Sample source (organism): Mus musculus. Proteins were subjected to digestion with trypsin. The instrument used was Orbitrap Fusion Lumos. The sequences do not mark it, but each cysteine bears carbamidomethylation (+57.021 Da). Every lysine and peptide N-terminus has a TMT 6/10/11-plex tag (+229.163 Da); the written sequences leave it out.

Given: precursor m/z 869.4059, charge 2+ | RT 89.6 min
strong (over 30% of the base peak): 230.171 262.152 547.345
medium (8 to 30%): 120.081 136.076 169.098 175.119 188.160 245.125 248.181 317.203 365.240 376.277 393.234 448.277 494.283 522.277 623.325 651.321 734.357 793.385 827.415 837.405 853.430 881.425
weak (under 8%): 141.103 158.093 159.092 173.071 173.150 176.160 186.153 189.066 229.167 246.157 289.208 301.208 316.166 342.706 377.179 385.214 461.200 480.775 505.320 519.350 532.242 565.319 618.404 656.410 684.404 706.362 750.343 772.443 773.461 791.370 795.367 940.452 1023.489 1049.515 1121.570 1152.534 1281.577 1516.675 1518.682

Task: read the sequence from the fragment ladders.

Taking the precursor at m/z 869.4059 with its charge of 2+, we get a neutral mass of 1736.797 Da.

The y-ion series, read from the C-terminus, with a start of 19.018 (water plus a proton):
y1 175.119: +156.101 = R
y2 262.152: +87.033 = S
y3 377.179: +115.027 = D
y(n) 793.385: +416.206 = a gap, left open
y(n) 940.452: +147.067 = F
From: last y ion; to: whole peptide (MH+); difference: 797.35 = a gap, left open

b-ion ladder, read starting at the N-terminus, from a single proton (1.007):
b1 393.234: +392.227 = Y with the terminal +229.16
b2 522.277: +129.043 = E
b3 651.321: +129.044 = E

The complement of y 940.452 lies 147.04 from b 651.321: M(+15.99)

Partial sequence: YEEM(+15.99)F<416.206>DSR.

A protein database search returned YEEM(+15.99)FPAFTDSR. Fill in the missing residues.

PAFT weighs 416.206, for the gap of 416.206.
The peptide's calculated mass is 1736.792 Da.

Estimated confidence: 99%
Labelled peaks: 120.081 (F immonium), 136.076 (Y immonium), 158.093 (y1-NH3), 175.119 (y1), 230.171 (whole tag), 245.125 (y2-NH3), 262.152 (y2), 316.166 (internal-FPA), 365.240 (a1), 377.179 (y3), 393.234 (b1), 461.200 (y4-NH3), 494.283 (a2), 522.277 (b2), 532.242 (internal-PAFTD), 623.325 (a3), 651.321 (b3), 734.357 (b4-CH4SO), 793.385 (y7), 837.405 (precursor-CH4SO^2), 881.425 (b5-CH4SO), 940.452 (y8), 1023.489 (y9-CH4SO), 1049.515 (b7-CH4SO), 1152.534 (y10-CH4SO), 1281.577 (y11-CH4SO)